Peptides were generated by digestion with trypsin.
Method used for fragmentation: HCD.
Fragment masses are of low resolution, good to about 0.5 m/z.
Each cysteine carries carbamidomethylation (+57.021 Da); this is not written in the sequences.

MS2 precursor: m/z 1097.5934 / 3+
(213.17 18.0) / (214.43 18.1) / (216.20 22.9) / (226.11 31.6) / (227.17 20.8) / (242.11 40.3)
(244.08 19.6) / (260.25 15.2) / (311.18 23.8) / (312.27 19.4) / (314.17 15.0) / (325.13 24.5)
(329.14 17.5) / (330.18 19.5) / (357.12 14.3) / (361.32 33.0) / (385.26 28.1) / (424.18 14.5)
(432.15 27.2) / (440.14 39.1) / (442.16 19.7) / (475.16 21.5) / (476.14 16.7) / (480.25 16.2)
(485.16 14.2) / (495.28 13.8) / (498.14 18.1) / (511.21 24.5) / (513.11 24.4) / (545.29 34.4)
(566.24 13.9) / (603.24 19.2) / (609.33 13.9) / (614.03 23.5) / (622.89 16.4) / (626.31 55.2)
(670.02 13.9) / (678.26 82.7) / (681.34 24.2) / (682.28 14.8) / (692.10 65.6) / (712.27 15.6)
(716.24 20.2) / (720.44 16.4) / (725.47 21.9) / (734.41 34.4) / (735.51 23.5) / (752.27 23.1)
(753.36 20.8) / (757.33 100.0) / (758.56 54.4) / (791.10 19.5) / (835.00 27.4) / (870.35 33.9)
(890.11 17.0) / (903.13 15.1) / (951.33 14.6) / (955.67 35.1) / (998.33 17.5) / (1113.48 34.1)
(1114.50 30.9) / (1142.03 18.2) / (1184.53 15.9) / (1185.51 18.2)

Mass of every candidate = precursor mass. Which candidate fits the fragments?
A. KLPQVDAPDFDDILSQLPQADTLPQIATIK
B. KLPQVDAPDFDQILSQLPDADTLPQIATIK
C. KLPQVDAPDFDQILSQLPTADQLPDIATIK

C. b and y ions matched in the spectrum: 12 for A, 16 for B and 19 for C.

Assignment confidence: 99%
Interpreted peaks:
242.11 b2
260.25 y2
311.18 a3
361.32 y3
432.15 y4
545.29 y5
566.24 b5
678.26 b12++
681.34 b6
734.41 b13++
752.27 b7
757.33 y7
791.10 b14++
870.35 y8
1113.48 y10
1184.53 y11